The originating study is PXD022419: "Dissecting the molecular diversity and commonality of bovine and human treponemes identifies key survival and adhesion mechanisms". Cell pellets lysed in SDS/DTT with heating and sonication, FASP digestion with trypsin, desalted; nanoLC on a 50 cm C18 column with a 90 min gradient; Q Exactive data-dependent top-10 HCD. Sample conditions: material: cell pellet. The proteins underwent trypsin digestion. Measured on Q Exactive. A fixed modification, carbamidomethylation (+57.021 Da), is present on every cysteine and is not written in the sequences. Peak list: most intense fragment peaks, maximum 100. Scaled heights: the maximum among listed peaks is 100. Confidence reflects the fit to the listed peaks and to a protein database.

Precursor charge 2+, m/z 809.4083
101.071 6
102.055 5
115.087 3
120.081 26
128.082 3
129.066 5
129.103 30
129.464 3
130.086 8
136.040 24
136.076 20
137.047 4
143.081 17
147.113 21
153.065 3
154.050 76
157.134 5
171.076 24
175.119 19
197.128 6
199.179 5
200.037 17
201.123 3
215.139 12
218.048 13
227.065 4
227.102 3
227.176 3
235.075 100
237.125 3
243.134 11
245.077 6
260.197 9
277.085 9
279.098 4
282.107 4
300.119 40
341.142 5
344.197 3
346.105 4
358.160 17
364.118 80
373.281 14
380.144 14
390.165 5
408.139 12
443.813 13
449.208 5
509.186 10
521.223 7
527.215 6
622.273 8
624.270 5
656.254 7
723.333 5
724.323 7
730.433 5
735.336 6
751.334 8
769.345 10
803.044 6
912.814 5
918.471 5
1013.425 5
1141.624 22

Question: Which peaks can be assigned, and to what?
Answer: 147.113: y1+ +K | 260.197: y2+ +L | 373.281: y3+ +I | 730.433: y6+ +DEI | 1141.624: y9+ +FTY | 235.075: b2+ +SM(+15.99) | 364.118: b3+ +E | 624.270: b5+ +IF | 129.103: y1-H2O+ | 130.086: y1-NH3+ | 171.076: b2-CH4SO+ | 300.119: b3-CH4SO+ | 346.105: b3-H2O+ | 358.160: internal-DEI | 380.144: internal-TYD | 408.139: internal-YDE | 509.186: internal-TYDE | 521.223: internal-YDEI | 527.215: internal-FTYD | 102.055: Imm-E | 120.081: Imm-F | 136.076: Imm-Y

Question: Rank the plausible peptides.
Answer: SM(+15.99)EIFTYDEIILK
Posterior probability: 99%
Other possibilities: none found

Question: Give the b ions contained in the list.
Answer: b2, b3 and b5.

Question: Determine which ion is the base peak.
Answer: m/z 235.075 corresponds to b2+, i.e. the first 2 residues (SM), charge 1+.